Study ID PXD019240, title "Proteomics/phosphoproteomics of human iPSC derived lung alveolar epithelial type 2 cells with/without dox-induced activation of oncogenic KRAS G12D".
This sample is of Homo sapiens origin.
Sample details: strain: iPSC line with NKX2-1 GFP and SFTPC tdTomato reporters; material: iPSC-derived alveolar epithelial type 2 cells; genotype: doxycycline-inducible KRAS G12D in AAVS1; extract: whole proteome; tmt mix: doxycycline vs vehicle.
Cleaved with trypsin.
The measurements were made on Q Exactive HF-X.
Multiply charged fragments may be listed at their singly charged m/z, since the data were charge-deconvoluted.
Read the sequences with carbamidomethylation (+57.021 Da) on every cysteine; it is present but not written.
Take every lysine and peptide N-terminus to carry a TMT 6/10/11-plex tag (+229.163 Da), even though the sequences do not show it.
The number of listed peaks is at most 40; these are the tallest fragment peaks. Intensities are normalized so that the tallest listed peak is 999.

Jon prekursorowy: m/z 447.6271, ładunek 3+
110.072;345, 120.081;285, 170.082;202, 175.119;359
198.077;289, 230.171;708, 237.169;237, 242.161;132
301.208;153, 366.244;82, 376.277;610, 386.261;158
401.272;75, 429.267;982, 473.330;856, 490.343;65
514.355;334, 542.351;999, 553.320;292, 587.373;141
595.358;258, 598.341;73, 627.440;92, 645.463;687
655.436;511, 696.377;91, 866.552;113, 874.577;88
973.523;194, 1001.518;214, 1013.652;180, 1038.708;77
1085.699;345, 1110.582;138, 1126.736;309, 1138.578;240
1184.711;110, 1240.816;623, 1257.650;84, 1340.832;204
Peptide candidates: {"AQLLVNPK": "high"}
Elemental formula: C56[13C]8H111N13[15N]2O15
Monoisotopic mass: 1339.8593 Da
Error: +0.1 ppm
Backbone bonds with an ion: 7 of 7
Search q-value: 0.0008
Protein: Origin recognition complex subunit 2 (ORC2, Q13416)
Measured neutral mass: 1339.859 Da
Residues the ladder does not order: none
Fragment matches:
- 230.171: intact tag
- 237.169: y2(2+)
- 301.208: b1
- 376.277: y1
- 401.272: a2
- 429.267: b2
- 473.330: y2
- 514.355: a3
- 542.351: b3
- 587.373: y3
- 627.440: a4
- 655.436: b4